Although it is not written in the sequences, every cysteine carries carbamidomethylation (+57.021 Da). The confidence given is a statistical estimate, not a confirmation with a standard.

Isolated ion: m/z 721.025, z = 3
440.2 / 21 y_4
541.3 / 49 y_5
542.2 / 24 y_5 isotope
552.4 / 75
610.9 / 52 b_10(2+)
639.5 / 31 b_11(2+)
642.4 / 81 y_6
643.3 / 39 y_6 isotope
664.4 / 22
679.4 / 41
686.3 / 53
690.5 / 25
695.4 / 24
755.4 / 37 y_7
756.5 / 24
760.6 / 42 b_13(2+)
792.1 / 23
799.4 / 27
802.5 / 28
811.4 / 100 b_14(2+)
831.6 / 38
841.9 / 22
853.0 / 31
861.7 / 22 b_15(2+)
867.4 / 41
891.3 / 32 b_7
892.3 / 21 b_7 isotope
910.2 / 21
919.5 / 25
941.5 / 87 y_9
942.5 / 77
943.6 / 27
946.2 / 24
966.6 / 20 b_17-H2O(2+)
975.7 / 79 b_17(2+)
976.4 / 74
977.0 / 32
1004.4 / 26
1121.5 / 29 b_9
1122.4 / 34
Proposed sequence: HTDVQFYTEVGEITTDLGK(+8) (0.99)
Share of listed intensity explained: 48%
Bond coverage: 9 of 18
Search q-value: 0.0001
Precursor neutral mass: 2160.053 Da

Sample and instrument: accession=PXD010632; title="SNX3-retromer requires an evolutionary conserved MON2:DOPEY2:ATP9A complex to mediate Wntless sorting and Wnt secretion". Sample from Homo sapiens. Conditions of this sample: strain: RPE-1; material: cell lysate; extract: GFP nanotrap immunoprecipitation; silac channels: GFP (light), GFP-SNX3 (medium), GFP-SNX12 (heavy). Digestion enzyme: trypsin. Instrument used: LTQ Orbitrap Velos. Fragmentation used: CID. Fragments were measured at unit resolution, so match them within 0.5 m/z.